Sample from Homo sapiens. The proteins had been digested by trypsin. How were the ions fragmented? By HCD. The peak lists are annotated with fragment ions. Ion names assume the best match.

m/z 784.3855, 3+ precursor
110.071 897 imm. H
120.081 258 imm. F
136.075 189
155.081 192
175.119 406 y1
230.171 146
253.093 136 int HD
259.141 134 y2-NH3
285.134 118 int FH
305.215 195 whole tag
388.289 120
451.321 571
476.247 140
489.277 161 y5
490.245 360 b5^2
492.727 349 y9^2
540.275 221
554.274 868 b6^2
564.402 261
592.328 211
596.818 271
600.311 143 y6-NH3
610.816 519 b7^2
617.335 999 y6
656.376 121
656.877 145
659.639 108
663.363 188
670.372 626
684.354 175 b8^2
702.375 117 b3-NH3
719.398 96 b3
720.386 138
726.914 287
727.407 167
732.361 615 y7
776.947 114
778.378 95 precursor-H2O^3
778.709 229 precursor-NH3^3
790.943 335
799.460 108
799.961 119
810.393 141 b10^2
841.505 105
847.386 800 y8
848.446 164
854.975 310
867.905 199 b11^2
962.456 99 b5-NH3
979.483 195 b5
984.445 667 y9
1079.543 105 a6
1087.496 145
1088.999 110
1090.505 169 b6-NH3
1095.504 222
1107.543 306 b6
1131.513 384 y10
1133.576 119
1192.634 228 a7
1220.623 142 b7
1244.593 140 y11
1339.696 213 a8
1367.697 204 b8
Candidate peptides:
  (tmtpro)-REEMEQLFHDDQGGVTR: secure, 99%
Molecular formula: C92[13C]7H156N28[15N]2O34S
Theoretical neutral mass: 2350.1296 Da
Matched intensity: 65%
Bond coverage: 10 of 16
From protein: Thyroid receptor-interacting protein 11 (TRIP11, Q15643)
Observed mass: 2350.135 Da